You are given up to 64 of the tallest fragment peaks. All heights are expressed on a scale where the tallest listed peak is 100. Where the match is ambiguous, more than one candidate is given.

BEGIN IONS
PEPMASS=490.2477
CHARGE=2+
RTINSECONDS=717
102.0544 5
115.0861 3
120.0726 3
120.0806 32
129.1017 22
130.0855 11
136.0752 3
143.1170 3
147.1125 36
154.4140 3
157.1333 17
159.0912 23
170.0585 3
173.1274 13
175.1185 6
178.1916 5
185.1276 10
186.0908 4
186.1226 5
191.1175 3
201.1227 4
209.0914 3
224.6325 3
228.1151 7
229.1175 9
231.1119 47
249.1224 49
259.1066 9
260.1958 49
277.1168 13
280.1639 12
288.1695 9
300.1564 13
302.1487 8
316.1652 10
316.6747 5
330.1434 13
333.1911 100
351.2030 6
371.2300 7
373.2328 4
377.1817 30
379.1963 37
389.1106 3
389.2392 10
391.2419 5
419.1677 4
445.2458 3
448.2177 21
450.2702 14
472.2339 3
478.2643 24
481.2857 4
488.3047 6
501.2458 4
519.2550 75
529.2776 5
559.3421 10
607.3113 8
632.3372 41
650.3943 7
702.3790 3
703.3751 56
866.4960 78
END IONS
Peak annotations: 147.1125 y1+ +K, 333.1911 y2+ +W, 448.2177 y3+ +D, 519.2550 y4+ +A, 632.3372 y5+ +L, 316.6747 y5++, 703.3751 y6+ +A, 277.1168 b2+ +EF, 129.1017 y1-H2O+, 130.0855 y1-NH3+, 316.1652 y2-NH3+, 501.2458 y4-H2O+, 259.1066 b2-H2O+, 330.1434 b3-H2O+, 102.0544 a1+, 249.1224 a2+, 157.1333 internal AL-CO, 185.1276 internal AL, 300.1564 internal LAD, 120.0806 immonium F, 159.0912 immonium W
Candidate: EFALADWK [confident]
Modifications: none
Formula: C47H66N10O13
Calculated mass: 978.4811 Da
Mass error: -0.2 ppm
Bonds covered: 6 of 7
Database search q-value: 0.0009
Residues whose order the peaks leave open: E1-F2

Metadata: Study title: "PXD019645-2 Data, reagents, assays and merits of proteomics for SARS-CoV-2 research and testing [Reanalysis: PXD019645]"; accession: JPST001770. Protein cleavage by trypsin. These spectra were measured on Orbitrap Fusion Lumos.